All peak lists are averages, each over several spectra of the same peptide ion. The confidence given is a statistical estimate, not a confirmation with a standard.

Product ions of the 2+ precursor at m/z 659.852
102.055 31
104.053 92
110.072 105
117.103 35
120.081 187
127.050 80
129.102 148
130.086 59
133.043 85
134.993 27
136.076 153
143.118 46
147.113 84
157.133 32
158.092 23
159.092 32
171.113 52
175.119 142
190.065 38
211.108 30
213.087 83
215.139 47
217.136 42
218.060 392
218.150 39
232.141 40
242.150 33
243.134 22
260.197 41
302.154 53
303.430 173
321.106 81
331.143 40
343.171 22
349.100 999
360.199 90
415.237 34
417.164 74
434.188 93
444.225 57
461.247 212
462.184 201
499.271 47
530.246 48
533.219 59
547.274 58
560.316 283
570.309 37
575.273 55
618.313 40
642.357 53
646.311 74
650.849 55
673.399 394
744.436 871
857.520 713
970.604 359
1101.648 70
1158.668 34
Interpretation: C[+57.0215]GMLLALVTGQR
Posterior probability: 0.99
PTMs: carbamidomethylation on C1 | Molecular formula: C55H99N17O16S2 | Explained intensity: 74% | Bond coverage: 10 of 11
Assigned peaks: 175.119 is y1+; 360.199 is y3+; 461.247 is y4+; 560.316 is y5+; 673.399 is y6+; 744.436 is y7+; 857.520 is y8+; 970.604 is y9+; 1101.648 is y10+; 1158.668 is y11+; 218.060 is b2+; 349.100 is b3+; 462.184 is b4+; 575.273 is b5+; 646.311 is b6+; 158.092 is y1-NH3+; 343.171 is y3-NH3+; 444.225 is y4-NH3+; 133.043 is a1+; 190.065 is a2+; 321.106 is a3+; 434.188 is a4+; 547.274 is a5+; 618.313 is a6+; 650.849 is p-H2O++; 302.154 is internal GML; 415.237 is internal GMLL; 104.053 is Imm-M

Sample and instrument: Biological source: Escherichia coli. For these spectra the fragmentation method was HCD.